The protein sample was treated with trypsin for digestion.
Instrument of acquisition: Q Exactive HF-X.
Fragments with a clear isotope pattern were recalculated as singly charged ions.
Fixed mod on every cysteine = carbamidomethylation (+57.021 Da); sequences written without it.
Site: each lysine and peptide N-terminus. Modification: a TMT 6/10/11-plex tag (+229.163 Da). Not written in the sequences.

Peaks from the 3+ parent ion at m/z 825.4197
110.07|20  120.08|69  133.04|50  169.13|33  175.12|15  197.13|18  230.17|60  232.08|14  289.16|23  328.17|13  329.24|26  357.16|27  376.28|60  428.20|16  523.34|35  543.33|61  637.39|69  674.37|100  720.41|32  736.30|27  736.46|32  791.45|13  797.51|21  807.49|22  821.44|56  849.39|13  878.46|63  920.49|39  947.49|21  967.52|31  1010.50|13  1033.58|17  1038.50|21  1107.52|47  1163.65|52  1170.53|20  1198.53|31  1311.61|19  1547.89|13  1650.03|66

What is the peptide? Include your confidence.
VVDMFGCCLPVCAVNFK
Match probability: 99%
Other candidates: -

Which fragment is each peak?
376.28: y(1); 523.34: y(2); 637.39: y(3); 736.46: y(4); 807.49: y(5); 967.52: y(6); 1163.65: y(8); 329.24: b(1); 543.33: b(3); 674.37: b(4); 821.44: b(5); 878.46: b(6); 1038.50: b(7); 1198.53: b(8); 1311.61: b(9); 1010.50: a(7); 1170.53: a(8); 169.13: int. PV-CO; 197.13: int. PV; 232.08: int. CA; 357.16: int. PVC; 428.20: int. PVCA; 120.08: imm. F; 133.04: imm. C(cam); 230.17: tag ion

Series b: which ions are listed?
b1, b3, b4, b5, b6, b7, b8 and b9.